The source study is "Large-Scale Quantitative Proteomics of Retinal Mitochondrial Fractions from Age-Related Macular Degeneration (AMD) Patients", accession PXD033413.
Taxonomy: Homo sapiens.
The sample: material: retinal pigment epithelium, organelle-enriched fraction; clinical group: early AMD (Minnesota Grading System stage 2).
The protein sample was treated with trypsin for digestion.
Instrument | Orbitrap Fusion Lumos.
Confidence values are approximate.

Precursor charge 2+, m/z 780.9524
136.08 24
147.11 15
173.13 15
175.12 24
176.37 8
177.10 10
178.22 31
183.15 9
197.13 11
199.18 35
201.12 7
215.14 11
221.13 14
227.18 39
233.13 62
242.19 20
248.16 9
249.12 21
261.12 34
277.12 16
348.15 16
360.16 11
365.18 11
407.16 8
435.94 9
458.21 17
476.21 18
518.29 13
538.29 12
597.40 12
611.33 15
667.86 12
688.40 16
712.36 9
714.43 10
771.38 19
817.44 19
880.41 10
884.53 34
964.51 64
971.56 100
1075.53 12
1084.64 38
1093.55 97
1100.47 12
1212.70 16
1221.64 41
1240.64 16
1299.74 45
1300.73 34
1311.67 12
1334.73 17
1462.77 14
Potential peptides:
#1 LLLKEFEAVLTER (99%)
Modifications: none; Molecular formula: C72H121N17O21; Error: -1.3 ppm; Intensity explained: 36%; Bonds covered: 8 of 12; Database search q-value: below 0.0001; Measured neutral mass: 1559.890 Da; Residues whose order the peaks leave open: A8-V9, L10-E12
Assignments:
136.08 24 none
147.11 15 none
173.13 15 none
175.12 24 y1
176.37 8 none
177.10 10 none
178.22 31 none
183.15 9 none
197.13 11 none
199.18 35 a2
201.12 7 none
215.14 11 none
221.13 14 none
227.18 39 b2
233.13 62 none
242.19 20 none
248.16 9 none
249.12 21 none
261.12 34 none
277.12 16 none
348.15 16 FEA internal
360.16 11 none
365.18 11 none
407.16 8 none
435.94 9 none
458.21 17 none
476.21 18 none
518.29 13 y4
538.29 12 none
597.40 12 b5
611.33 15 y10²⁺
667.86 12 y11²⁺
688.40 16 y6
712.36 9 none
714.43 10 none
771.38 19 none
817.44 19 y7
880.41 10 none
884.53 34 none
964.51 64 y8
971.56 100 none
1075.53 12 y9-H2O
1084.64 38 none
1093.55 97 y9
1100.47 12 none
1212.70 16 none
1221.64 41 y10
1240.64 16 none
1299.74 45 none
1300.73 34 none
1311.67 12 none
1334.73 17 y11
1462.77 14 none